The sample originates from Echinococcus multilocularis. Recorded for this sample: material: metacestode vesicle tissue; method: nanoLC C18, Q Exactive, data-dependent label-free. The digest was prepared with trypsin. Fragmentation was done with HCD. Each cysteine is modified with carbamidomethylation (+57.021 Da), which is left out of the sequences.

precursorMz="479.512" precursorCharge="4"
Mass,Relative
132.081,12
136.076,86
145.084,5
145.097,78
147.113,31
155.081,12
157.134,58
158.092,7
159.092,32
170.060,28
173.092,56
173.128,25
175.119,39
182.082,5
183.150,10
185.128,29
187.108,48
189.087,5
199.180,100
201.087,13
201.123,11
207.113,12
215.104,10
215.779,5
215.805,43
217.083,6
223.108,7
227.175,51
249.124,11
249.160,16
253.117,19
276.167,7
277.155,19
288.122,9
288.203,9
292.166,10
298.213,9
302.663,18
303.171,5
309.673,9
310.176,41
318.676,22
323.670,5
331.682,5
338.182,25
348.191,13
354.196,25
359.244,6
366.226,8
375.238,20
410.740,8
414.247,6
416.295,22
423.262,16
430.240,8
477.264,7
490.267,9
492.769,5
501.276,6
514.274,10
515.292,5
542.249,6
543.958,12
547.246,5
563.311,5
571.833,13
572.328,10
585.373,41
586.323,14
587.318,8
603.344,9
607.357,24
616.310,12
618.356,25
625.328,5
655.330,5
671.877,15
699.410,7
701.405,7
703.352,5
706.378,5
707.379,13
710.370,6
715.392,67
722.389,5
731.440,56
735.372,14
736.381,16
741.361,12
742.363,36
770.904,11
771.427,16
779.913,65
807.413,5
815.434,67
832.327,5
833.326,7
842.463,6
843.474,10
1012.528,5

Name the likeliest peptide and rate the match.
TALAESEALKRQEELAR (high)

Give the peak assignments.
  145.097 a2
  815.434 y14++
  715.392 y12++
  779.913 y13++
  173.092 b2
  175.119 y1
  607.357 y10++
  671.877 y11++
  571.833 y9++
  155.081 b2-H2O
  543.958 y14+++
  770.904 y13-H2O++
  288.122 AES internal
  477.264 y12+++
  158.092 y1-NH3
  359.244 y3
  515.292 y8++

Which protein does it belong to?
Tropomyosin 2 (tpm2, B8ZWJ6), residues 206 to 222.

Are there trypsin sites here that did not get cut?
Yes, 2: after K10 and R11.